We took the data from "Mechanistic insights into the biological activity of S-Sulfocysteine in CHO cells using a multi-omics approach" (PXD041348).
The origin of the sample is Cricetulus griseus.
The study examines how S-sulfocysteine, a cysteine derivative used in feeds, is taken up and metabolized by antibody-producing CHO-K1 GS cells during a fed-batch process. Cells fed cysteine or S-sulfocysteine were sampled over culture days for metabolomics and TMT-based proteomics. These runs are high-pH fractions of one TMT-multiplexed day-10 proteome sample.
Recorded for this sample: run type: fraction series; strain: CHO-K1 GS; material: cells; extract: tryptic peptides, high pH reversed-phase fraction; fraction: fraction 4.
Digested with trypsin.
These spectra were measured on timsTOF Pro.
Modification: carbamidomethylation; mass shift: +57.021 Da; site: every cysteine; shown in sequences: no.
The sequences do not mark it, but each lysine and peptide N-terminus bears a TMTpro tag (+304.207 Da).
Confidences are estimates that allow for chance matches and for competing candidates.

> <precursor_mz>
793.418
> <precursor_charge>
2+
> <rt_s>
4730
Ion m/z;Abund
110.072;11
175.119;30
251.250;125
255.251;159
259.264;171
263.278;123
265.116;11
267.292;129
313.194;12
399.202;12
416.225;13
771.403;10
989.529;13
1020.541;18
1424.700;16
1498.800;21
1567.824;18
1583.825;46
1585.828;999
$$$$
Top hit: TCGAVTLYPSGR (prob. 90%)
Elemental formula: C62[13C]7H113N17[15N]2O21S
Calculated mass: 1584.8255 Da
Bonds covered: 3 of 11
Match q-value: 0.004
Neutral mass: 1584.821 Da
Order not fixed by the main ion series: T1-C2, G3-Y8, P9-G11
Peak annotations: y1 (175.119), y4 (416.225), y10 (1020.541), y4-17 (399.202), b7-18 (989.529), p (1585.828)